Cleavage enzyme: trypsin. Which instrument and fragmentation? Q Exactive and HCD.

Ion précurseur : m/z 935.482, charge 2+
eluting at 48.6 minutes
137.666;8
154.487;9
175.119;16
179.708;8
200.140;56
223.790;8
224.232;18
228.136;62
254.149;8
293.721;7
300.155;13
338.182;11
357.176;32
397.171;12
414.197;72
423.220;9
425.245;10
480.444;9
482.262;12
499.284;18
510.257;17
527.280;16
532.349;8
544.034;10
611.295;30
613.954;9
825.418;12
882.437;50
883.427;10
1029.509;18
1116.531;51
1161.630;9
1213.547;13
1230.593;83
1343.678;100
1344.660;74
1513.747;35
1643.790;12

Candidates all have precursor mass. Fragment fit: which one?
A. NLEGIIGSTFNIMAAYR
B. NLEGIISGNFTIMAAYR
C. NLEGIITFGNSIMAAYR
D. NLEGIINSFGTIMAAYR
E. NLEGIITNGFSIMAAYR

Best fit: D

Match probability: 99%
Peak annotations: 175.119 is y1 +R; 338.182 is y2 +Y; 611.295 is y5 +MAA; 825.418 is y7 +TI; 882.437 is y8 +G; 1029.509 is y9 +F; 1116.531 is y10 +S; 1230.593 is y11 +N; 1343.678 is y12 +I; 228.136 is b2 +NL; 357.176 is b3 +E; 414.197 is b4 +G; 527.280 is b5 +I; 1213.547 is y11-NH3; 397.171 is b4-NH3; 510.257 is b5-NH3; 200.140 is a2; 499.284 is a5; 300.155 is int. LEG